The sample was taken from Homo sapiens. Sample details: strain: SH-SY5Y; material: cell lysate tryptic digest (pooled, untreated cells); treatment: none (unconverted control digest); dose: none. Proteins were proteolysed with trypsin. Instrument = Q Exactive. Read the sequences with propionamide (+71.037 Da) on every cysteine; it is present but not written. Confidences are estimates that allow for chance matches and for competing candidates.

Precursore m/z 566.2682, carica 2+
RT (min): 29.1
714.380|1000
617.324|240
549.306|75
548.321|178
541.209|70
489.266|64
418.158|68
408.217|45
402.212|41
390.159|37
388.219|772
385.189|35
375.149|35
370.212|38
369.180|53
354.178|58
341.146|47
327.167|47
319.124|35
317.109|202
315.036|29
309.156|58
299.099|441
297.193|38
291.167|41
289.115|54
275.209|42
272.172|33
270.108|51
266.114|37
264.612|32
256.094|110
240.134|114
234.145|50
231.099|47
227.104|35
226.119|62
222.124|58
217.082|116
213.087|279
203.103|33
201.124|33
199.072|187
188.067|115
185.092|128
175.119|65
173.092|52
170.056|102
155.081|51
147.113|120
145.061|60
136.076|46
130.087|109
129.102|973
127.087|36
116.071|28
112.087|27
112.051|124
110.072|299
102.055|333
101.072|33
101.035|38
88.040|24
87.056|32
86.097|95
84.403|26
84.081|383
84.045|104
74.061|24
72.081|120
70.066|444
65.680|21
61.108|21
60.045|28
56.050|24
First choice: [Carbamyl]-GSETPGATPGSK (probable, 90%)
PTMs: carbamylation on the N-terminus
Elemental formula: C45H74N14O20
Monoisotopic mass: 1130.5204 Da
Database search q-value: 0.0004
Source protein: Splicing factor 3B subunit 1 (SF3B1, O75533)
Species: Homo sapiens
Stretches of unproven order: G6-A7
Fragment matches:
* 147.113 = y1
* 234.145 = y2
* 291.167 = y3
* 388.219 = y4
* 489.266 = y5
* 617.324 = y7
* 714.380 = y8
* 408.217 = y9(2+)
* 101.035 = b1
* 188.067 = b2
* 317.109 = b3
* 418.158 = b4
* 129.102 = y1-18
* 130.087 = y1-17
* 370.212 = y4-18
* 170.056 = b2-18
* 299.099 = b3-18
* 289.115 = a3
* 390.159 = a4
* 127.087 = int(PG-28)
* 145.061 = int(GS)
* 155.081 = int(PG)
* 173.092 = int(AT)
* 199.072 = int(SE-18)
* 203.103 = int(ET-28)
* 213.087 = int(ET-18)
* 217.082 = int(SE)
* 226.119 = int(PGA)
* 231.099 = int(ET)
* 327.167 = int(TPGA)
* 60.045 = immonium S
* 70.066 = immonium P
* 74.061 = immonium T
* 84.045 = immonium E-18
* 84.081 = immonium K-17
* 102.055 = immonium E